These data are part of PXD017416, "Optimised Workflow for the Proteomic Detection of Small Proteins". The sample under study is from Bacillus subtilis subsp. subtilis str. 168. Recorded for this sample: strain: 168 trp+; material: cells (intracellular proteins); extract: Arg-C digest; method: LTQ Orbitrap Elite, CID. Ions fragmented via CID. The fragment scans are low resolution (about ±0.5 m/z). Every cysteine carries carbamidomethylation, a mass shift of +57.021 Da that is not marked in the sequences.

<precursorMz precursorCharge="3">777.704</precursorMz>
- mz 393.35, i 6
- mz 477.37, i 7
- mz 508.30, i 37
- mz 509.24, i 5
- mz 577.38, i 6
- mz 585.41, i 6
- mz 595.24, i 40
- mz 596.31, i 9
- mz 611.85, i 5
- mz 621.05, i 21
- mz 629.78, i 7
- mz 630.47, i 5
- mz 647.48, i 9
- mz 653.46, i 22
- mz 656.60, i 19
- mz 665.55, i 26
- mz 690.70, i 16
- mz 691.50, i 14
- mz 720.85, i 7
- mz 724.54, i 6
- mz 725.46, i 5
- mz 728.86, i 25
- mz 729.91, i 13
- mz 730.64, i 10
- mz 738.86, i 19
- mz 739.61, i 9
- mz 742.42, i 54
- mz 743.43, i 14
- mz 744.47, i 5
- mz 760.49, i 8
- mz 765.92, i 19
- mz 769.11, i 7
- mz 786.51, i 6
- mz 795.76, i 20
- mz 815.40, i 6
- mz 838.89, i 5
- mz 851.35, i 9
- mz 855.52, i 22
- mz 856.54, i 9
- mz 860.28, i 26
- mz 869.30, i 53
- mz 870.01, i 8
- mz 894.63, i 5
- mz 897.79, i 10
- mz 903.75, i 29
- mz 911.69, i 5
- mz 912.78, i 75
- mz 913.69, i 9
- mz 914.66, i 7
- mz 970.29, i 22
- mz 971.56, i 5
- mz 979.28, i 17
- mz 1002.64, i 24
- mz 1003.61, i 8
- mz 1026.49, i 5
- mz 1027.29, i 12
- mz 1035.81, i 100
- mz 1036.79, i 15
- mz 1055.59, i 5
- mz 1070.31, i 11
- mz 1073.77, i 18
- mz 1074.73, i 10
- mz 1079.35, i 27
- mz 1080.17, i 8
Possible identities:
1. RTTTPEEVGDTAAFLFSDMSR	0.99
Modifications: none | Chemical formula: C99H155N27O36S | Bonds covered: 10 of 20 | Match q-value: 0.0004 | Precursor neutral mass: 2330.090 Da | Stretches of unproven order: R1-E7, V8-G9, D10-A12, S20-R21
Peaks accounted for:
393.35: y3
508.30: y4
595.24: y5
742.42: y6
855.52: y7
1002.64: y8
1073.77: y9
815.40: b7
971.56: b9
665.55: b13 2+
738.86: b14 2+
795.76: b15 2+
869.30: b16 2+
912.78: b17 2+
970.29: b18 2+
1035.81: b19 2+
577.38: y5-H2O
724.54: y6-H2O
1055.59: y9-H2O
585.41: b11-H2O 2+
621.05: b12-H2O 2+
656.60: b13-H2O 2+
786.51: b15-H2O 2+
903.75: b17-H2O 2+
1070.31: b20-H2O 2+
1079.35: b20 2+ or y20-H2O 2+
509.24: y4 isotope
596.31: y5 isotope
743.43: y6 isotope
856.54: y7 isotope
1003.61: y8 isotope
1074.73: y9 isotope